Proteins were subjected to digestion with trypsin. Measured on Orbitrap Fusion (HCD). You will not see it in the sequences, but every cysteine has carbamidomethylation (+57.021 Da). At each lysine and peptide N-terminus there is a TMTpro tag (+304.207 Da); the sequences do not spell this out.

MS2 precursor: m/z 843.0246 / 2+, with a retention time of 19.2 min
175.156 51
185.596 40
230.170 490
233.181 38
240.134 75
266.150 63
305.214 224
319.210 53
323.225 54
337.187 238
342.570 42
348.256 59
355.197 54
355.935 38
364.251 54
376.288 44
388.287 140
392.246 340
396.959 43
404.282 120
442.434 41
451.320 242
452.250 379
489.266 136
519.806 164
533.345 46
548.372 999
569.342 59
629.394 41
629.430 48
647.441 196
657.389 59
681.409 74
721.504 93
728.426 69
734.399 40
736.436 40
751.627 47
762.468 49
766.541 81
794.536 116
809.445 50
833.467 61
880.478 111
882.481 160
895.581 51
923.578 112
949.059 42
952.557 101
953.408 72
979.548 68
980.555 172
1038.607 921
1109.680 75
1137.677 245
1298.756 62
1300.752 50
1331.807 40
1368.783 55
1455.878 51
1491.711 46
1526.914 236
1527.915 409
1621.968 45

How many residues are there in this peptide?
Peptide length = 7 residues.

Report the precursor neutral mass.
Using (m/z − 1.00728) × 2, the mass is 1684.035 Da.

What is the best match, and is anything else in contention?
- GKEDVPK (0.90)

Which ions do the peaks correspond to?
451.320 y1, 548.372 y2, 647.441 y3, 762.468 y4, 794.536 b2, 923.578 b3, 1038.607 b4, 519.806 b4++, 1137.677 b5, 569.342 b5++, 629.430 y3-H2O, 766.541 a2, 895.581 a3, 1109.680 a5, 305.214 cleaved tag

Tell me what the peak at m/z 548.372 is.
m/z 548.372 is assigned as y2, that is, the last 2 residues (PK), charge 1+.

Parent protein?
Ankyrin 2 (Ank2, F1M5N3), residues 1756 to 1762; it is shared, with other genes numbering 1.